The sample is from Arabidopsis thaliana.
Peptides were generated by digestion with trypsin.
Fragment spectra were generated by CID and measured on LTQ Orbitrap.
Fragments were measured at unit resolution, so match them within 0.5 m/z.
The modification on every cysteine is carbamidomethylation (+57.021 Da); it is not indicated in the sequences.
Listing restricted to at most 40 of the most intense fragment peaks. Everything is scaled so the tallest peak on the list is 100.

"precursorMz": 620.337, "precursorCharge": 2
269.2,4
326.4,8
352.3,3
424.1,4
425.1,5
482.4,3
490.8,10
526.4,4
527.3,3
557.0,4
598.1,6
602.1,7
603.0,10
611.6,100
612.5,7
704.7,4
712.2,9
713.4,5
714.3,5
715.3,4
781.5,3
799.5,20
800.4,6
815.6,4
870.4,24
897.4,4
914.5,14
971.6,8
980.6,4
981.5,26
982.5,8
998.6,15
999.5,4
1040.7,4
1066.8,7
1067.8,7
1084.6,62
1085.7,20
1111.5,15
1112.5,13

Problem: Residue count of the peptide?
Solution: Its length is 12 residues.

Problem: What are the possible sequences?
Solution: {"KIQASGETVGLH": "high, 99%"}

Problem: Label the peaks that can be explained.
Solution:
| m/z | ion |
|---|---|
| 611.6 | prec-18(2+) |
| 1084.6 | b11 |
| 981.5 | y10-17 |
| 870.4 | y9 |
| 799.5 | y8 |
| 1085.7 | b11 isotope |
| 1111.5 | y11 |
| 998.6 | y10 |
| 914.5 | b9 |
| 1112.5 | y11 isotope |
| 490.8 | y10-18(2+) |
| 712.2 | y7 |
| 982.5 | y10-17 isotope |
| 971.6 | b10 |
| 326.4 | y3 |
| 1066.8 | b11-18 |
| 800.4 | y8 isotope |
| 714.3 | b7 |
| 425.1 | y4 |
| 713.4 | y7 isotope |
| 980.6 | y10-18 |
| 999.5 | y10 isotope |
| 815.6 | b8 |
| 897.4 | b9-17 |
| 424.1 | b4-17 |
| 269.2 | y2 |
| 526.4 | y5 |
| 352.3 | b3-18 |
| 781.5 | y8-18 |